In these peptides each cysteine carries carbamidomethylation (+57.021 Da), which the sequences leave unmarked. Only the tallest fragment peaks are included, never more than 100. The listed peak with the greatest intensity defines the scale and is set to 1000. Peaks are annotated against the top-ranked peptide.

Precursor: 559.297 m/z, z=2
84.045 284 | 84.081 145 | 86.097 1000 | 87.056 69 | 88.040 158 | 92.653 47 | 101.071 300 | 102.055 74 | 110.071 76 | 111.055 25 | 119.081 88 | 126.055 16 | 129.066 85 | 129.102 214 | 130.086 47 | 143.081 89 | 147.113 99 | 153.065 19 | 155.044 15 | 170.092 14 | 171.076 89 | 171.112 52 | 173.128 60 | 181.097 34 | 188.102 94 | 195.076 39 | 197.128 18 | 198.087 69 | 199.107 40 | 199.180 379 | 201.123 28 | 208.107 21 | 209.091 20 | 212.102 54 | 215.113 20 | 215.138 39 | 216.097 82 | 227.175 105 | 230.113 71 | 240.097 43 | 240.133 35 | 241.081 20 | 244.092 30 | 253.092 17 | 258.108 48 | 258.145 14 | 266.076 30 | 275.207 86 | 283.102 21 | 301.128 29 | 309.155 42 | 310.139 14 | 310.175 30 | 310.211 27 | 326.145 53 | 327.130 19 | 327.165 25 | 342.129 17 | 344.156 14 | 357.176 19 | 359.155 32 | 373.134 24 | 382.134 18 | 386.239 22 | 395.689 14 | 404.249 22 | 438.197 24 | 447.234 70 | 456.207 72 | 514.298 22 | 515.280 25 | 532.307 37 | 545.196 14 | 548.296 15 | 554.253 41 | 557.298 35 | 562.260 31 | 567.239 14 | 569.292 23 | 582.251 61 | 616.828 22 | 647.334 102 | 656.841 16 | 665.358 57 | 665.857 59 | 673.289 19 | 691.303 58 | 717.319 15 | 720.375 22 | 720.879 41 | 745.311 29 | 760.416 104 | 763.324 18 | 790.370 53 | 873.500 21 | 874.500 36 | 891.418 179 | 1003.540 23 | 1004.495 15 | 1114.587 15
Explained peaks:
147.113 → y1
310.175 → y2
447.234 → y3
562.260 → y4
691.303 → y5
790.370 → y6
395.689 → y6++
891.418 → y7
1004.495 → y8
227.175 → b2
129.102 → y1-H2O
130.086 → y1-NH3
673.289 → y5-H2O
310.211 → b3-H2O
199.180 → a2
382.134 → internal-EDH
545.196 → internal-EDHY
84.045 → immonium E-H2O
84.081 → immonium K-NH3
86.097 → immonium L/I
88.040 → immonium D
102.055 → immonium E
110.071 → immonium H
Peptide: IITVEDHYK
Certainty: confident, 99%
PTMs: none
Formula: C51H80N12O16
Observed mass: 1116.579 Da
Further peaks fit a co-eluting peptide: NTQPTQEIIDQEKK/3 at m/z 557.96, with b2 216.097, y2 275.207, b3 344.156, y3 404.249, y4 532.307, y5 647.334, y6 760.416, y7 873.500

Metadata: The sample originates from Sparus aurata. Recorded for this sample: material: skin mucus; treatment: hypoxia. Proteolytic enzyme: trypsin. Recorded on Q Exactive.